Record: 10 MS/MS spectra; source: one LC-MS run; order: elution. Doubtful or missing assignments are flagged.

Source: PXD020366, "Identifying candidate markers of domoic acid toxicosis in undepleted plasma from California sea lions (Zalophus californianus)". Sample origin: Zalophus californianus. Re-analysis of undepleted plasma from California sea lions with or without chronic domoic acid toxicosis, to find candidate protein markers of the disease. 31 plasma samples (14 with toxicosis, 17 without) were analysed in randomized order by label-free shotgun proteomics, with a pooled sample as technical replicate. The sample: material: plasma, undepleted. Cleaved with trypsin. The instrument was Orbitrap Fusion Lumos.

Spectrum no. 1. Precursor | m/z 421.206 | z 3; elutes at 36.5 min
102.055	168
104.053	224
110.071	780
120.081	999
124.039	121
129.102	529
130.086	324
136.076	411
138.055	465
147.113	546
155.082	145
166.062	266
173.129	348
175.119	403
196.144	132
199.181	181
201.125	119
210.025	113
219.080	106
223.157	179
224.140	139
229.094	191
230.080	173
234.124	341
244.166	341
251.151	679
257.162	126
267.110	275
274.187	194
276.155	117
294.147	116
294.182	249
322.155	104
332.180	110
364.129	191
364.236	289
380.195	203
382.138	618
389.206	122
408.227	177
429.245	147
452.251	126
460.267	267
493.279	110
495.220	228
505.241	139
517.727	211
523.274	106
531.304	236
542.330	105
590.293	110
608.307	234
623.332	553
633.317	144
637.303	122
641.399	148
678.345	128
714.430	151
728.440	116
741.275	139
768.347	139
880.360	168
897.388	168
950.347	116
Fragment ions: y1 at 147.11; y2 at 294.18; y3 at 408.23; y6 at 768.35; y7 at 897.39; y8²⁺ at 517.73; b3 at 364.24; b4 at 493.28; b5 at 608.31; y1-H2O at 129.10; y1-NH3 at 130.09; y4-NH3 at 505.24; y7-NH3 at 880.36; b5-H2O at 590.29; a2 at 199.18; internal HED-H2O at 364.13; internal LHE at 380.20; internal HED at 382.14; internal LHED at 495.22; imm E at 102.06; imm M at 104.05; imm H at 110.07; imm F at 120.08
Candidates:
1) LLHEDMNNFK with an M+1 precursor	0.99

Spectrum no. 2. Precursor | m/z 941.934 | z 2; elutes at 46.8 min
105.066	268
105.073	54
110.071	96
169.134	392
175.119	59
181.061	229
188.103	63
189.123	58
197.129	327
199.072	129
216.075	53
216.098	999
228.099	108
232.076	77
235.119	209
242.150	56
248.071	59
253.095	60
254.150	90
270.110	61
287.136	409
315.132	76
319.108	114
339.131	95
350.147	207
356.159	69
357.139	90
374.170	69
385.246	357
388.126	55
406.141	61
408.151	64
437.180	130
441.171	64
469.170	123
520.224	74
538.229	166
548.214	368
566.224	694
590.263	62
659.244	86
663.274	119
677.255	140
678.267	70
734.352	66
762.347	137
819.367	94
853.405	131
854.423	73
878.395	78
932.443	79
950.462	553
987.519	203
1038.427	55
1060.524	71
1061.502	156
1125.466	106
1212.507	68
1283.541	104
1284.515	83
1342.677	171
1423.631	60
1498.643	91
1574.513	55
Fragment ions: y2 at 189.12; y4 at 385.25; y8 at 853.41; y9 at 950.46; b2 at 216.10; b3 at 287.14; b4 at 374.17; b14 at 1498.64; y9-H2O at 932.44; y10-NH3 at 1061.50; b2-NH3 at 199.07; b3-NH3 at 270.11; b4-H2O at 356.16; b4-NH3 at 357.14; a2 at 188.10; internal PVG at 254.15; internal SC(cam)A at 319.11; internal PHD at 350.15; internal ASSC(cam) at 406.14; internal PHDS at 437.18; internal HDSE at 469.17; internal PHDSE at 566.22; internal PHDSEP at 663.27; imm H at 110.07
Candidates:
1) SQASSC(cam)ALQPHDSEPVGL	0.90

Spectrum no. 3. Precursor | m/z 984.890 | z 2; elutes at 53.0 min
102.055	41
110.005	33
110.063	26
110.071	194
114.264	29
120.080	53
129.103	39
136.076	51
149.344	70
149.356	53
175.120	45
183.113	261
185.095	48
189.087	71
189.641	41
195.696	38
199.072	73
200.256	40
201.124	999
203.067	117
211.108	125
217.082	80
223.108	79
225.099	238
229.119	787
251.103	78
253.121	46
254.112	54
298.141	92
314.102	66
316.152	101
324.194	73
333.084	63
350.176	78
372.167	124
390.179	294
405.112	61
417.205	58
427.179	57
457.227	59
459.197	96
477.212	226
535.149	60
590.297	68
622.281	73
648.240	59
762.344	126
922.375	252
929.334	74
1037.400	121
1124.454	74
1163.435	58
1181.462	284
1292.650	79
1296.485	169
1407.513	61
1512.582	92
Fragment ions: y2 at 253.12; y3 at 390.18; y4 at 477.21; y5 at 590.30; y7 at 762.34; y8 at 922.38; y9 at 1037.40; y10 at 1124.45; y11 at 1181.46; y12 at 1296.49; y14 at 1512.58; b2 at 229.12; b4 at 457.23; y3-H2O at 372.17; y4-H2O at 459.20; y11-H2O at 1163.44; y13-H2O at 1407.51; b2-H2O at 211.11; b3-H2O at 324.19; a1 at 102.06; a2 at 201.12; internal SE-CO at 189.09; internal SE-H2O at 199.07; internal DS at 203.07; internal SE at 217.08; internal SH at 225.10; internal IDS-H2O at 298.14; internal IDS at 316.15; imm H at 110.07; imm F at 120.08
Candidates:
1) EVIDSEDGSDC(cam)GDLSHSF	0.99

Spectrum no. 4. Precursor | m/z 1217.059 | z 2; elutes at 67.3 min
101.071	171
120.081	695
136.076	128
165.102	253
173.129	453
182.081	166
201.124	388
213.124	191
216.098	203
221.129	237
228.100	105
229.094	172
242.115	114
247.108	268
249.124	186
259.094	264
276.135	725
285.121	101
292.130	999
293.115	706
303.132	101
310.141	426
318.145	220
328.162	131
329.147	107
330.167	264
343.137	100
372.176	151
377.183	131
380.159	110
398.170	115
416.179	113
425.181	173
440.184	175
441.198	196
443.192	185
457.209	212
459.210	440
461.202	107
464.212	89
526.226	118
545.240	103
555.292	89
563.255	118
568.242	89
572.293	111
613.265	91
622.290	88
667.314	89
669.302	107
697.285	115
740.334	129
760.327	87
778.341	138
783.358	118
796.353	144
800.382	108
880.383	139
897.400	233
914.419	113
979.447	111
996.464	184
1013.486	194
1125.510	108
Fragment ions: y1 at 182.08; y2 at 310.14; y3 at 457.21; b2 at 201.12; b3 at 330.17; b4 at 459.21; b5 at 572.29; b7 at 800.38; b8 at 914.42; b9 at 1013.49; y2-H2O at 292.13; y2-NH3 at 293.12; y3-NH3 at 440.18; b4-H2O at 441.20; b7-NH3 at 783.36; b8-NH3 at 897.40; b9-NH3 at 996.46; b10-NH3 at 1125.51; a2 at 173.13; internal SQ at 216.10; internal TF-CO at 221.13; internal NN at 229.09; internal TF at 249.12; internal EE at 259.09; internal FQ at 276.14; internal SQS-H2O at 285.12; internal SQS at 303.13; internal NNV at 328.16; internal NNN at 343.14; internal IEE at 372.18; internal TFQ at 377.18; internal STFQ at 464.21; imm Q at 101.07; imm F at 120.08; imm Y at 136.08
Candidates:
1) SIEELNNNVESVSQSSASTFQY	0.90

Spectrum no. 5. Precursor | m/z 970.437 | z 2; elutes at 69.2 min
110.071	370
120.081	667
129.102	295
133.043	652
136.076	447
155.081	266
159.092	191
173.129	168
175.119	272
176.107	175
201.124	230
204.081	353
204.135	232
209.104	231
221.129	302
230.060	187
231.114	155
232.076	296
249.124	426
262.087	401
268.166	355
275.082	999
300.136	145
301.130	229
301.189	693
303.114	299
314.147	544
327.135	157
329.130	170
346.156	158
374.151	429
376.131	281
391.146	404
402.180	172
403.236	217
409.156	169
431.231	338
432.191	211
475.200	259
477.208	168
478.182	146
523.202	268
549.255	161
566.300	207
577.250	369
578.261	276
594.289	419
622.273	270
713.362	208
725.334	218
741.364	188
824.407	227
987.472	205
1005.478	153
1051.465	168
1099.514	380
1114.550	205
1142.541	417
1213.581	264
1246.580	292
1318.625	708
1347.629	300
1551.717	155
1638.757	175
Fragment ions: y3 at 314.15; y4 at 477.21; y5 at 578.26; y6 at 725.33; y8 at 1051.47; y11 at 1318.63; b2 at 249.12; b3 at 409.16; b4 at 523.20; b5 at 622.27; b2-H2O at 231.11; b3-H2O at 391.15; a2 at 221.13; internal PGI at 268.17; internal C(cam)NV at 374.15; internal TC(cam)N at 376.13; internal TYH at 402.18; internal PGIY at 431.23; internal TC(cam)NV at 475.20; internal PGIYYF at 741.36; imm H at 110.07; imm F at 120.08; imm C(cam) at 133.04; imm Y at 136.08
Candidates:
1) FTC(cam)NVPGIYYFTYHAS	0.99

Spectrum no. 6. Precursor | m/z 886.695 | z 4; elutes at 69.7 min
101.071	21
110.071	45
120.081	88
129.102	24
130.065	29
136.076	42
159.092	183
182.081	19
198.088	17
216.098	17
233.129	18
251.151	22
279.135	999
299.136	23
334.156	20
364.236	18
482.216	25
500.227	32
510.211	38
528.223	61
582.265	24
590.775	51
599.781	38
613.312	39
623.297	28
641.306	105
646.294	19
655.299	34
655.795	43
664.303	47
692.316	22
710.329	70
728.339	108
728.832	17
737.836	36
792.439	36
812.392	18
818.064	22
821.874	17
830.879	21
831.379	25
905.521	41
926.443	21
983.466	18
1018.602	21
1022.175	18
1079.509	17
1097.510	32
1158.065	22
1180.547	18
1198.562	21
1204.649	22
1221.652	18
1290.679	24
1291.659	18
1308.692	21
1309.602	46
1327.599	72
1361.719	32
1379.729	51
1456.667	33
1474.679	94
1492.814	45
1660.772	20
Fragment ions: y1 at 182.08; y2 at 279.14; b5 at 528.22; b6 at 641.31; b7 at 728.34; b9 at 926.44; b10 at 983.47; b11 at 1097.51; b12 at 1198.56; b12²⁺ at 599.78; b13 at 1327.60; b13²⁺ at 664.30; b14 at 1474.68; b14²⁺ at 737.84; b15²⁺ at 830.88; b21²⁺ at 1158.07; b22³⁺ at 818.06; b5-H2O at 510.21; b6-H2O at 623.30; b7-H2O at 710.33; b11-H2O at 1079.51; b12-H2O at 1180.55; b12-H2O²⁺ at 590.78; b13-H2O at 1309.60; b13-H2O²⁺ at 655.30; b13-NH3²⁺ at 655.80; b14-H2O at 1456.67; b14-H2O²⁺ at 728.83; b15-H2O²⁺ at 821.87; a5 at 500.23; a6 at 613.31; internal NT-H2O at 198.09; internal NT at 216.10; internal HL at 251.15; internal FW at 334.16; internal IHL at 364.24; imm Q at 101.07; imm H at 110.07; imm F at 120.08; imm Y at 136.08; imm W at 159.09; b15²⁺ M+1 at 831.38
Candidates:
1) EGFGHLSPTGNTEFWLGNEKIHLISTQSAIPY	0.90

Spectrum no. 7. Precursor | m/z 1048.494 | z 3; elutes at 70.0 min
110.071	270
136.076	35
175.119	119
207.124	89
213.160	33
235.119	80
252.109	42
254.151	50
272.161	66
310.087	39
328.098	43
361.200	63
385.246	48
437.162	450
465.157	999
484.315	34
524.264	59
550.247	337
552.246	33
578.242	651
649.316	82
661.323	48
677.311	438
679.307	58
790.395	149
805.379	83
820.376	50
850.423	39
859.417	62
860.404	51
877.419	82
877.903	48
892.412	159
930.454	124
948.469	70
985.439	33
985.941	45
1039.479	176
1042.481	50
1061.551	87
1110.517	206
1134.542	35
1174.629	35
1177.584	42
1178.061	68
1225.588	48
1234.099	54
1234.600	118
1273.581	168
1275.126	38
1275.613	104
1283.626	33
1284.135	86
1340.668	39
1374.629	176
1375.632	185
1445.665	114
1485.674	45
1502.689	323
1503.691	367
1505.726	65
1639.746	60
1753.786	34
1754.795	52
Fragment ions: y1 at 175.12; y2 at 361.20; y3 at 524.26; y4 at 661.32; y6 at 805.38; y7 at 892.41; y8 at 1039.48; y9 at 1110.52; y10 at 1273.58; y11 at 1374.63; y12 at 1445.67; y13 at 1502.69; y14 at 1639.75; y14²⁺ at 820.38; y15 at 1753.79; y17²⁺ at 985.44; y22²⁺ at 1234.10; y23²⁺ at 1283.63; b3 at 328.10; b4 at 465.16; b5 at 578.24; b6 at 677.31; b7 at 790.40; b9 at 948.47; b10 at 1061.55; b11 at 1174.63; y11-NH3²⁺ at 679.31; y13-NH3 at 1485.67; y22-NH3²⁺ at 1225.59; y23-NH3²⁺ at 1275.13; b3-H2O at 310.09; b8-H2O at 859.42; b9-H2O at 930.45; a4 at 437.16; a5 at 550.25; a6 at 649.32; internal PH-CO at 207.12; internal LV at 213.16; internal PH at 235.12; internal NH at 252.11; internal LSA-H2O at 254.15; internal LSA at 272.16; internal LSAL at 385.25; imm H at 110.07; imm Y at 136.08; y17²⁺ M+1 at 985.94; y22²⁺ M+1 at 1234.60; y23²⁺ M+1 at 1284.14; y11 M+1 at 1375.63; y13 M+1 at 1503.69; y15 M+1 at 1754.80
Candidates:
1) C(pyrocam)SPHLVLSALLTDNHGATYAFSGSHYWR	0.70

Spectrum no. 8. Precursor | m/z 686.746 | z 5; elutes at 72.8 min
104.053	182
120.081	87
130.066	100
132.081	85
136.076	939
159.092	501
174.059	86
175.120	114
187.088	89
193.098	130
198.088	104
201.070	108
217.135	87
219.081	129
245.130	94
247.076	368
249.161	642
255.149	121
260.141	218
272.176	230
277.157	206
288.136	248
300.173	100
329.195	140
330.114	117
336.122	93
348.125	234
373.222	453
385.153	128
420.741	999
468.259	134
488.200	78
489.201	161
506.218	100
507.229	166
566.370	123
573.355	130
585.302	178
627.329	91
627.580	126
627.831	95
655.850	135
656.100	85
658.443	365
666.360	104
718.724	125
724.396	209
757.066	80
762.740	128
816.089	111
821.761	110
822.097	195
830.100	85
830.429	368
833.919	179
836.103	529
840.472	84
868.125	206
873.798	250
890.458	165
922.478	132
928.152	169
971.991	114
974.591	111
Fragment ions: y1 at 175.12; y2 at 272.18; y3 at 373.22; y5 at 585.30; y7 at 840.47; y7²⁺ at 420.74; y18³⁺ at 724.40; y19³⁺ at 762.74; y21³⁺ at 836.10; y22³⁺ at 873.80; y23³⁺ at 928.15; b2 at 247.08; b3 at 348.13; y2-NH3 at 255.15; b3-H2O at 330.11; a2 at 219.08; internal LY-CO at 249.16; internal TW-CO at 260.14; internal LY at 277.16; internal TW at 288.14; internal WL at 300.17; internal GYD at 336.12; internal DVRP at 468.26; imm M at 104.05; imm Y at 136.08; imm W at 159.09
Candidates:
1) MDTWLYLGYDYVTALRNLREDVRPDTPR with an M+1 precursor	0.85
2) MDTWLYLGYDYVTALRN(deam)LREDVRPDTPR	0.05
Either deamidation, or the instrument picked a heavier isotope.

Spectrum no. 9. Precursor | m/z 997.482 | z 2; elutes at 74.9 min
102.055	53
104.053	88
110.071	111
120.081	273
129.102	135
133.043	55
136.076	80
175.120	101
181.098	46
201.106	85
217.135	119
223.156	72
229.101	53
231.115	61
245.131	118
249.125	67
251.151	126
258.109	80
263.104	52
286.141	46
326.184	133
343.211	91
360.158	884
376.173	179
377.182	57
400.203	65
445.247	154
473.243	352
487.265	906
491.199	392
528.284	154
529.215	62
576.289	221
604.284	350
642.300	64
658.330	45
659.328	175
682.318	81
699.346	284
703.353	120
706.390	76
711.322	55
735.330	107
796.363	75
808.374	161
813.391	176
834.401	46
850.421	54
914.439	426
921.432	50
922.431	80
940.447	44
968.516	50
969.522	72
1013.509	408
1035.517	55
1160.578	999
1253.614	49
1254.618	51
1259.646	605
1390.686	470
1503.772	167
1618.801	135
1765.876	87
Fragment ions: y1 at 175.12; y3 at 343.21; y5 at 487.27; y7 at 699.35; y8 at 813.39; y9 at 914.44; y10 at 1013.51; y11 at 1160.58; y12 at 1259.65; y13 at 1390.69; y14 at 1503.77; y15 at 1618.80; y16 at 1765.88; b2 at 229.10; b3 at 376.17; b4 at 491.20; b5 at 604.28; b6 at 735.33; b7 at 834.40; y3-NH3 at 326.18; y7-NH3 at 682.32; y8-NH3 at 796.36; a2 at 201.11; a5 at 576.29; internal PF-CO at 217.14; internal PF at 245.13; internal FD at 263.10; internal PFD at 360.16; internal PFDL at 473.24; internal PFDLMV at 703.35; imm M at 104.05; imm F at 120.08
Candidates:
1) MPFDLMVFVTNPDGSPAR	0.99

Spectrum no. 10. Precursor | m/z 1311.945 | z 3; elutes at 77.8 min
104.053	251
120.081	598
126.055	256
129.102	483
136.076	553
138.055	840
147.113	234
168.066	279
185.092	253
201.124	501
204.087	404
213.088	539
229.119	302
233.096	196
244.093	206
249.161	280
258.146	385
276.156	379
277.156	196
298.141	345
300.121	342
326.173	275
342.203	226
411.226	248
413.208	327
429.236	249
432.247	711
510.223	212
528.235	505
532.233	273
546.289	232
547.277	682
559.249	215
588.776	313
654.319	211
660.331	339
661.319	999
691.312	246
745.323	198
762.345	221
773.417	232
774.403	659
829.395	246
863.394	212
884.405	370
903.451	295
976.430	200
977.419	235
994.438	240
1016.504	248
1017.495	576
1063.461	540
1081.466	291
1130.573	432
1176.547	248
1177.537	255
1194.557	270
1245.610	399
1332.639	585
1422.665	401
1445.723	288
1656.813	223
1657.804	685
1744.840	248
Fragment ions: y1 at 147.11; y2 at 276.16; y4 at 432.25; y5 at 547.28; y6 at 661.32; y7 at 774.40; y8 at 903.45; y9 at 1017.50; y10 at 1130.57; y11 at 1245.61; y12 at 1332.64; y13 at 1445.72; y15 at 1657.80; y15²⁺ at 829.40; y16 at 1744.84; b2 at 277.16; b6 at 691.31; b7 at 762.35; b8 at 863.39; b9 at 994.44; b10 at 1081.47; b11 at 1194.56; b13 at 1422.67; y1-H2O at 129.10; y2-H2O at 258.15; b5-NH3 at 559.25; b7-NH3 at 745.32; b9-H2O at 976.43; b9-NH3 at 977.42; b10-H2O at 1063.46; b11-H2O at 1176.55; b11-NH3 at 1177.54; a2 at 249.16; internal SP at 185.09; internal SI at 201.12; internal PD at 213.09; internal LD at 229.12; internal TM at 233.10; internal QD at 244.09; internal SPD at 300.12; internal PDL at 326.17; internal ILD at 342.20; internal SPDL at 413.21; internal SILD at 429.24; internal PDLSD at 528.24; imm M at 104.05; imm F at 120.08; imm Y at 136.08
Candidates:
1) YLGNQDATMSILDISMMTGFSPDLSDLNELNN(deam)GVEK	0.90
2) YLGNQDATMSILDISMMTGFSPDLSDLNELN(deam)NGVEK	0.05
Same sequence; the site is what is uncertain.